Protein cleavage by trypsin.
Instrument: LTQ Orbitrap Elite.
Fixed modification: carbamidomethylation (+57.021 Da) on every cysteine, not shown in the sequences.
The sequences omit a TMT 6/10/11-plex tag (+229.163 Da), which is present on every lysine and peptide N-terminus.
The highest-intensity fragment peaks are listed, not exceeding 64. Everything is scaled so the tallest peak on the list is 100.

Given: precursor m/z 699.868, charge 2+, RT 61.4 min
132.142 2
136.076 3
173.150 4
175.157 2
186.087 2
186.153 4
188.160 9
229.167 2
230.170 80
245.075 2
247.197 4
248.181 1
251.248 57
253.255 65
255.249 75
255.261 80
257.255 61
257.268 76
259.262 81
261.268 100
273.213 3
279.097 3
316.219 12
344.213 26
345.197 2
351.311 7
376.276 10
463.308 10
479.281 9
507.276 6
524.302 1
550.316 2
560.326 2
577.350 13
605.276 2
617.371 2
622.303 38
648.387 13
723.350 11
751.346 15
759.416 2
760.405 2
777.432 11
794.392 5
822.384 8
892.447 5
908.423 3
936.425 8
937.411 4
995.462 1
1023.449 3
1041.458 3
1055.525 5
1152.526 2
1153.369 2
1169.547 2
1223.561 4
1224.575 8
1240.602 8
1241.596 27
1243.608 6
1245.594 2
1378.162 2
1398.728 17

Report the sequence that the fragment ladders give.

At charge 2+, a precursor m/z of 699.868 gives a neutral mass of 1397.721 Da.

y ions, from the C-terminus, starting at water plus a proton (19.018):
y1 376.276: +357.258 = K(+229.16)
y2 463.308: +87.032 = S
y3 577.350: +114.042 = N
y4 648.387: +71.037 = A
y5 777.432: +129.045 = E
y7 1055.525: +278.093 = perhaps D + Y, or F + M, or M + M(+15.99) (order unknown)
From the last y ion up to MH+: 343.20 = N with the terminal +229.16

We read the b series from the N-terminus, starting from a proton (1.007):
b1 344.213: +343.206 = N with the terminal +229.16
b2 507.276: +163.063 = Y
b3 622.303: +115.027 = D
b4 751.346: +129.043 = E
b5 822.384: +71.038 = A
b6 936.425: +114.041 = N
b7 1023.449: +87.024 = S
Step from the last b ion to MH+ less water: 357.27 = K(+229.16)

Calculated mass 1397.719 Da; matched peptide NYDEANSK.

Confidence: firm, 99%
Interpreted peaks: 376.276 [y1], 463.308 [y2], 577.350 [y3], 648.387 [y4], 777.432 [y5], 1055.525 [y7], 344.213 [b1], 507.276 [b2], 622.303 [b3], 751.346 [b4], 822.384 [b5], 936.425 [b6], 1023.449 [b7], 560.326 [y3-NH3], 759.416 [y5-H2O], 760.405 [y5-NH3], 605.276 [b3-NH3], 316.219 [a1], 479.281 [a2], 723.350 [a4], 794.392 [a5], 995.462 [a7], 1398.728 [precursor], 136.076 [Y immonium], 230.170 [intact tag]